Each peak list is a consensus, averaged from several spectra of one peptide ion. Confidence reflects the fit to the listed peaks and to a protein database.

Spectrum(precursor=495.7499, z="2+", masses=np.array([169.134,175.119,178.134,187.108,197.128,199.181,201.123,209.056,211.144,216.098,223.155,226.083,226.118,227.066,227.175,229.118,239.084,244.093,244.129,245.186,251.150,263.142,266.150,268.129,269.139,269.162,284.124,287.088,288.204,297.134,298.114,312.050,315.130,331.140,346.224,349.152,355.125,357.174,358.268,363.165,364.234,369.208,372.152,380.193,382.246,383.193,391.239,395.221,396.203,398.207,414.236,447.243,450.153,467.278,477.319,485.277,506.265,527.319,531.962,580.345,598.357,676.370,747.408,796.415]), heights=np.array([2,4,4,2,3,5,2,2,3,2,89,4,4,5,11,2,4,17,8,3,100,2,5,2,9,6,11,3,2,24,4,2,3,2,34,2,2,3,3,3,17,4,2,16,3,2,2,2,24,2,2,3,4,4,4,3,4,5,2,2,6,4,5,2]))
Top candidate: DQAGIDKIM, fairly confident, 90%
Calculated monoisotopic mass: 989.4852 Da
Share of listed intensity explained: 10%
Backbone bonds with an ion: 6 of 8
Source protein: Enolase (eno, P0A6P9)
Interpreted peaks: 244.093 b2 | 227.066 b2-NH3 | 747.408 y7 | 226.083 b2-H2O | 506.265 y4 | 676.370 y6 | 315.130 b3 | 372.152 b4 | 216.098 a2 | 391.239 y3 | 263.142 y2 | 355.125 b4-NH3

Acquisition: The sample material stems from Escherichia coli. Fragmentation used: HCD.